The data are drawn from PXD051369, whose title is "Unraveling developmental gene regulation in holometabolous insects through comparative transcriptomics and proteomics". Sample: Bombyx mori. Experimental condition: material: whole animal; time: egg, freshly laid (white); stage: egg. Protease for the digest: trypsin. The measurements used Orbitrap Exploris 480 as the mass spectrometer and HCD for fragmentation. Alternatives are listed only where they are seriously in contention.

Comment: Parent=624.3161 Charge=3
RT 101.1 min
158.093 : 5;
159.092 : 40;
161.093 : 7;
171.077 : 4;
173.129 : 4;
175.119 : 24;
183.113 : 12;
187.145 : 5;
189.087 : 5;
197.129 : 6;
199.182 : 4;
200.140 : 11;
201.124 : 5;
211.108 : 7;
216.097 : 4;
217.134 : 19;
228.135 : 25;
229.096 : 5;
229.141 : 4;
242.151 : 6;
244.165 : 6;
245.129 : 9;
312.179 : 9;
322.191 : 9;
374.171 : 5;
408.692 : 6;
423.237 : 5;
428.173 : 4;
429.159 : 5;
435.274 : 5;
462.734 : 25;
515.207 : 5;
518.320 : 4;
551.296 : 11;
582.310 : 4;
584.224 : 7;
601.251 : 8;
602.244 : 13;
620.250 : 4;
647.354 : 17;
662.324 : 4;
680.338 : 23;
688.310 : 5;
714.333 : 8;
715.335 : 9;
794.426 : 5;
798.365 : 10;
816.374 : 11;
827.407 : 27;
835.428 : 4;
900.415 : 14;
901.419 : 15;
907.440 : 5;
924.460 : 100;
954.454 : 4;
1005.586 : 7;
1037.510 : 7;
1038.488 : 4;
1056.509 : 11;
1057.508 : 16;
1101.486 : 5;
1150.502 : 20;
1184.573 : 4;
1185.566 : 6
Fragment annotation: 175.12 = y1 | 322.19 = y2 | 423.24 = y3 | 551.30 = y4 | 680.34 = y5 | 827.41 = y6 | 924.46 = y7 | 462.73 = y7(2+) | 216.10 = b2 | 620.25 = b6 | 158.09 = y1-NH3 | 662.32 = y5-H2O | 907.44 = y7-NH3 | 429.16 = b4-NH3 | 515.21 = b5-H2O | 602.24 = b6-H2O | 715.34 = b7-H2O | 816.37 = b8-H2O | 161.09 = internal-ST-CO | 171.08 = internal-ST-H2O | 173.13 = internal-SI-CO | 183.11 = internal-SI-H2O | 189.09 = internal-ST | 201.12 = internal-SI | 217.13 = internal-PF-CO | 245.13 = internal-PF | 374.17 = internal-PFE
Best candidate: QSTESSITIPFEQTFR - 90%
PTMs: none; Calculated mass: 1869.9109 Da; Bonds covered: 9 of 15; Residues the ladder does not order: Q1-S2, T3-S6, I7-I9
Probable second peptide in the scan: LNLGTWQGVWLC(+57.02)EHR (3+), giving 228.14 = b2 | 312.18 = y2 | 601.25 = y4 | 714.33 = y5 | 900.42 = y6 | 1056.51 = y8 | 1184.57 = y9